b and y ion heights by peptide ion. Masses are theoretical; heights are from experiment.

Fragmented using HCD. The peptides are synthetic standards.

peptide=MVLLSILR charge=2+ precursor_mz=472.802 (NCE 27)
<peaks>
175.119 ... 0.042 [y1];
231.116 ... 0.454 [b2];
344.200 ... 0.140 [b3];
357.747 ... 0.021 [y6++];
401.287 ... 0.027 [y3];
488.319 ... 0.348 [y4];
601.403 ... 0.385 [y5];
714.487 ... 1.000 [y6];
813.556 ... 0.138 [y7]
</peaks>

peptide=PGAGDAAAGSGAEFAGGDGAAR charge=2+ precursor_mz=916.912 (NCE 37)
<peaks>
155.081 ... 0.249 [b2];
175.119 ... 0.281 [y1];
226.119 ... 0.256 [b3];
283.140 ... 0.150 [b4];
374.215 ... 1.000 [y4];
398.167 ... 0.309 [b5];
469.204 ... 0.092 [b6];
489.242 ... 0.058 [y5];
540.241 ... 0.082 [b7];
546.263 ... 0.057 [y6];
603.284 ... 0.142 [y7];
674.322 ... 0.115 [y8];
821.390 ... 0.119 [y9];
1021.470 ... 0.049 [y11];
1078.491 ... 0.128 [y12];
1165.523 ... 0.093 [y13];
1222.545 ... 0.287 [y14];
1293.582 ... 0.232 [y15];
1364.619 ... 0.122 [y16]
</peaks>

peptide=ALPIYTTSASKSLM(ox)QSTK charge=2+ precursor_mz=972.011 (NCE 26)
<peaks>
185.128 ... 0.017 [b2];
248.160 ... 0.023 [y2];
282.181 ... 0.063 [b3];
395.265 ... 0.026 [b4];
558.329 ... 0.071 [b5];
659.376 ... 0.019 [b6];
774.882 ... 0.079 [y14++];
810.403 ... 0.064 [y7];
879.951 ... 1.000 [y16++];
938.498 ... 0.024 [y8];
1025.530 ... 0.070 [y9];
1096.567 ... 0.028 [y10];
1183.599 ... 0.070 [y11];
1284.646 ... 0.077 [y12];
1385.694 ... 0.104 [y13];
1548.757 ... 0.058 [y14]
</peaks>

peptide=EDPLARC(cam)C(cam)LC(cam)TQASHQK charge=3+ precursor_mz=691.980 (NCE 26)
<peaks>
147.113 ... 0.047 [y1];
245.077 ... 0.211 [b2];
275.171 ... 0.107 [y2];
285.653 ... 0.015 [y5++];
342.130 ... 0.061 [b3];
349.683 ... 0.011 [y6++];
400.206 ... 0.084 [y7++];
412.230 ... 0.060 [y3];
455.214 ... 0.041 [b4];
480.222 ... 0.106 [y8++];
499.262 ... 0.163 [y4];
501.710 ... 0.067 [b8++];
526.251 ... 0.043 [b5];
536.764 ... 0.013 [y9++];
558.252 ... 0.080 [b9++];
570.299 ... 0.211 [y5];
616.779 ... 0.011 [y10++];
638.268 ... 0.084 [b10++];
682.352 ... 0.062 [b6];
688.791 ... 0.029 [b11++];
696.794 ... 0.059 [y11++];
698.358 ... 0.138 [y6];
752.821 ... 0.034 [b12++];
774.845 ... 0.177 [y12++];
788.339 ... 0.028 [b13++];
799.406 ... 0.345 [y7];
810.364 ... 0.363 [y13++];
842.383 ... 0.037 [b7];
866.906 ... 0.199 [y14++];
900.385 ... 0.067 [b15++];
915.432 ... 1.000 [y15++];
959.436 ... 0.287 [y8];
964.414 ... 0.062 [b16++];
972.945 ... 0.035 [y16++];
1002.413 ... 0.028 [b8];
1072.520 ... 0.014 [y9];
1115.497 ... 0.046 [b9]
</peaks>

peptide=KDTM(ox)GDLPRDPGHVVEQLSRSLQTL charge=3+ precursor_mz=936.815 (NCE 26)
<peaks>
132.102 ... 0.076 [y1];
233.150 ... 0.301 [y2];
244.129 ... 0.141 [b2];
361.208 ... 0.111 [y3];
573.266 ... 0.792 [b10++];
664.261 ... 0.259 [b6];
717.425 ... 0.151 [y6];
718.833 ... 0.377 [b13++];
768.367 ... 0.469 [b14++];
804.457 ... 0.222 [y7];
817.901 ... 0.272 [b15++];
832.460 ... 1.000 [y15++];
882.423 ... 0.396 [b16++];
1045.600 ... 0.188 [y9];
1073.092 ... 0.239 [y19++];
1145.526 ... 0.428 [b10];
1159.117 ... 0.123 [y21++];
1174.643 ... 0.287 [y10];
1273.711 ... 0.317 [y11]
</peaks>